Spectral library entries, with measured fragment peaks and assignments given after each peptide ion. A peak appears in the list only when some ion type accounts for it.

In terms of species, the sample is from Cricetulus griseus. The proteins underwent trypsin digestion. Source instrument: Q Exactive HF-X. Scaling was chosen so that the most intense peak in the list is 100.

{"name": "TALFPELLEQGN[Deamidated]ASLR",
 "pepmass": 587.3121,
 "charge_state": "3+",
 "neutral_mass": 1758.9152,
 "masses": [145.10, 173.09, 175.12, 199.11, 227.10, 243.13, 286.18, 288.20, 340.19, 364.69, 374.17, 375.23, 433.24, 446.27, 453.27, 487.26, 561.30, 582.31, 618.32, 659.34, 664.35, 728.37, 729.36, 746.38, 754.41, 772.42, 857.41, 858.40, 875.42, 988.51, 1101.59],
 "heights": [37, 50, 20, 10, 42, 13, 41, 9, 47, 15, 9, 20, 16, 60, 12, 8, 20, 11, 100, 17, 13, 7, 27, 73, 12, 20, 15, 11, 63, 24, 12],
 "annotation": ["a(2)", "b(2)", "y(1)", "int PE-CO", "int PE", "int EL", "b(3)", "y(2)", "int PEL", "y(7)-H2O²⁺", "int FPE", "y(3)", "b(4)", "y(4)", "int PELL", "int LFPE", "y(5)", "int PELLE", "y(6)", "b(6)", "y(12)²⁺", "y(7)-H2O", "y(7)-NH3", "y(7)", "b(7)-H2O", "b(7)", "y(8)-H2O", "y(8)-NH3", "y(8)", "y(9)", "y(10)"]}
Posterior probability: 0.99

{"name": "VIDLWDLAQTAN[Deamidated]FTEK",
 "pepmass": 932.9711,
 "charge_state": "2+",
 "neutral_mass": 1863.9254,
 "masses": [159.09, 185.17, 213.16, 229.12, 302.11, 328.19, 342.21, 377.20, 413.28, 415.20, 441.27, 524.27, 530.22, 627.35, 639.29, 710.34, 742.38, 811.38, 922.42, 939.44, 1010.48, 1123.56, 1238.59, 1424.67, 1652.78],
 "heights": [17, 38, 26, 13, 9, 100, 8, 12, 16, 18, 15, 19, 10, 8, 15, 15, 11, 27, 14, 16, 45, 23, 40, 29, 12],
 "annotation": ["Imm-W", "a(2)", "b(2)", "int ID", "int WD", "b(3)", "int IDL", "y(3)", "a(4)", "int DLW", "b(4)", "y(4)", "int DLWD", "b(5)", "y(5)", "y(6)", "b(6)", "y(7)", "y(8)-NH3", "y(8)", "y(9)", "y(10)", "y(11)", "y(12)", "y(14)"]}
Posterior probability: 0.99

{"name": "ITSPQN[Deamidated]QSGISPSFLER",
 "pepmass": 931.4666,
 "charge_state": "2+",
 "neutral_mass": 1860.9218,
 "masses": [175.12, 197.13, 201.12, 226.12, 284.16, 304.16, 341.15, 417.24, 428.18, 469.20, 556.23, 748.40, 771.87, 772.37, 780.89, 815.39, 824.40, 835.43, 1005.54, 1092.57, 1203.59, 1220.63, 1335.65, 1560.77],
 "heights": [25, 12, 12, 32, 12, 9, 35, 10, 14, 15, 18, 85, 10, 21, 100, 14, 24, 96, 59, 69, 11, 33, 50, 18],
 "annotation": ["y(1)", "b(2)-H2O", "int IS", "int PQ", "b(3)-H2O", "y(2)", "int PQN[Deamidated]", "y(3)", "int SPQN[Deamidated]", "int PQN[Deamidated]Q", "int PQN[Deamidated]QS", "y(6)", "y(14)-H2O²⁺", "y(14)-NH3²⁺", "y(14)²⁺", "y(15)-H2O²⁺", "y(15)²⁺", "y(7)", "y(9)", "y(10)", "y(11)-NH3", "y(11)", "y(12)", "y(14)"]}
Posterior probability: 0.99

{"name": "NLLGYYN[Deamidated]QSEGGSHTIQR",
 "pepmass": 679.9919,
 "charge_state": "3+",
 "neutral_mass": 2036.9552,
 "masses": [175.12, 193.10, 200.14, 221.09, 228.13, 279.10, 303.18, 323.21, 334.18, 341.22, 407.16, 416.26, 517.31, 536.26, 591.29, 591.78, 600.29, 654.37, 657.81, 730.83, 739.34, 741.40, 798.42, 820.87, 840.37, 840.87, 849.38, 855.44, 897.41, 905.92, 984.49, 1071.52, 1182.55, 1199.58, 1314.61, 1477.68],
 "heights": [12, 9, 100, 6, 43, 6, 15, 6, 7, 27, 5, 9, 16, 6, 7, 18, 8, 12, 19, 5, 24, 7, 11, 8, 6, 7, 30, 43, 5, 14, 24, 42, 6, 12, 17, 5],
 "annotation": ["y(1)", "int GY-CO", "a(2)", "int GY", "b(2)", "int YN[Deamidated]", "y(2)", "b(3)-H2O", "int LGY", "b(3)", "int YN[Deamidated]Q", "y(3)", "y(4)", "y(10)²⁺", "y(11)-H2O²⁺", "y(11)-NH3²⁺", "y(11)²⁺", "y(5)", "y(12)²⁺", "y(13)-NH3²⁺", "y(13)²⁺", "y(6)", "y(7)", "y(14)²⁺", "y(15)-H2O²⁺", "y(15)-NH3²⁺", "y(15)²⁺", "y(8)", "y(16)-NH3²⁺", "y(16)²⁺", "y(9)", "y(10)", "y(11)-NH3", "y(11)", "y(12)", "y(13)"]}
Posterior probability: 0.99